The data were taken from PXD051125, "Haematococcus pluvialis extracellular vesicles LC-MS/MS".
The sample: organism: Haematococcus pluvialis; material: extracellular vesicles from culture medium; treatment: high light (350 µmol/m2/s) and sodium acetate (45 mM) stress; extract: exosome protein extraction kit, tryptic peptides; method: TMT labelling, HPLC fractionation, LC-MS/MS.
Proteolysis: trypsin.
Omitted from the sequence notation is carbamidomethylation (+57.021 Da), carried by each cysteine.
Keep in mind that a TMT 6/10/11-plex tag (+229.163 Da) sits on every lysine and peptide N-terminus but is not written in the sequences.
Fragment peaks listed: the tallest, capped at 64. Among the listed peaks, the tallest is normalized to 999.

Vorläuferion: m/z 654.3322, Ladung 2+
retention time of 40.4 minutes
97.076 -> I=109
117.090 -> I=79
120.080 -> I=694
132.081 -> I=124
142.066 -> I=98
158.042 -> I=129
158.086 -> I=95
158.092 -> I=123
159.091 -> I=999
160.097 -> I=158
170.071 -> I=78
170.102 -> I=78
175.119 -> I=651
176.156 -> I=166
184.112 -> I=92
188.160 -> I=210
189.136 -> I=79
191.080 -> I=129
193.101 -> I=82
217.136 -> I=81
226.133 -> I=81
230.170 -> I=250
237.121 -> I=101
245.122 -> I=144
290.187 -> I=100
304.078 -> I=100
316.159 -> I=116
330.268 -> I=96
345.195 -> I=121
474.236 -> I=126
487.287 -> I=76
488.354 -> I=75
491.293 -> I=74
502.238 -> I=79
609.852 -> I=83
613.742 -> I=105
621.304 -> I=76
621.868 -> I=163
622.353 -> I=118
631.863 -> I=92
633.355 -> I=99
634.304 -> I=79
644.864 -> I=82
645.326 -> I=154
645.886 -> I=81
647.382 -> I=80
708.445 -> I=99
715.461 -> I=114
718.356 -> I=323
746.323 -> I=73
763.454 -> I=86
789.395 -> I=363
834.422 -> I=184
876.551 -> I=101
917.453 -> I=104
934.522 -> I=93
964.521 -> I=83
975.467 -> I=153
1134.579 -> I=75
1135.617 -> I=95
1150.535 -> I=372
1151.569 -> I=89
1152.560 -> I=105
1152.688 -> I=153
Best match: DEPFAWASR
Est. probability: 0.99
Mods: only the fixed ones
Molecular formula: C57[13C]4H87N14[15N]O17
Monoisotopic mass: 1306.6509 Da
Mass error: -0.8 ppm
Share of listed intensity explained: 46%
Backbone bonds with an ion: 6 of 8
Observed mass: 1306.650 Da
Order not shown by the fragments: P3-F4, A7-S8
Assigned peaks: {"120.080": "immonium F", "158.092": "y1-17", "159.091": "immonium W", "175.119": "y1", "230.170": "intact tag", "245.122": "y2-17", "316.159": "y3-17", "345.195": "b1", "474.236": "b2", "502.238": "y4-17", "645.326": "parent-18^2+", "718.356": "b4", "789.395": "b5", "834.422": "y7", "975.467": "b6"}